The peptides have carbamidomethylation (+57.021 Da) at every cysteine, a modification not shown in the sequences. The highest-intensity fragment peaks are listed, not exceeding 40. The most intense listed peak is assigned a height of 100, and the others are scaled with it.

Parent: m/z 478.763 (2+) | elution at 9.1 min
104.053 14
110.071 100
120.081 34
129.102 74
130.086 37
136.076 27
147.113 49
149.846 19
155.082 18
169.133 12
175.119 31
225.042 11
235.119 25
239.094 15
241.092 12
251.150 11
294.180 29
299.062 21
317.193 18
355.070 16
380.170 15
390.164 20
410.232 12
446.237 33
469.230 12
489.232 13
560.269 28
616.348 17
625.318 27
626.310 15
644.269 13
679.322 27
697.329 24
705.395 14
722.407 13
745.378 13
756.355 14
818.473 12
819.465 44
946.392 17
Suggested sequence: HPYEVAIK
Estimated probability: 99%
Alternative assignments: none found
Intensity explained: 53%
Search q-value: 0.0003
From protein: Peroxisomal bifunctional enzyme (Ehhadh, Q9DBM2)
Position in protein: 241-248
Organism: Mus musculus
Peak assignments: 110.071 (imm H), 129.102 (y_1-H2O), 130.086 (y_1-NH3), 136.076 (imm Y), 147.113 (y_1), 235.119 (b_2), 380.170 (b_3-H2O), 390.164 (int(PYE)), 410.232 (y_7++), 489.232 (int(PYEV)), 560.269 (int(PYEVA)), 679.322 (b_6-H2O), 697.329 (b_6), 722.407 (y_6), 819.465 (y_7)

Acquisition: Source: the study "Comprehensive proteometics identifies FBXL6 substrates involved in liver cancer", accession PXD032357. Material from Mus musculus was analysed. Experimental condition: material: liver tissue; health: normal tissue. Digest: trypsin. The spectra come from Orbitrap Fusion, and fragmentation was by HCD.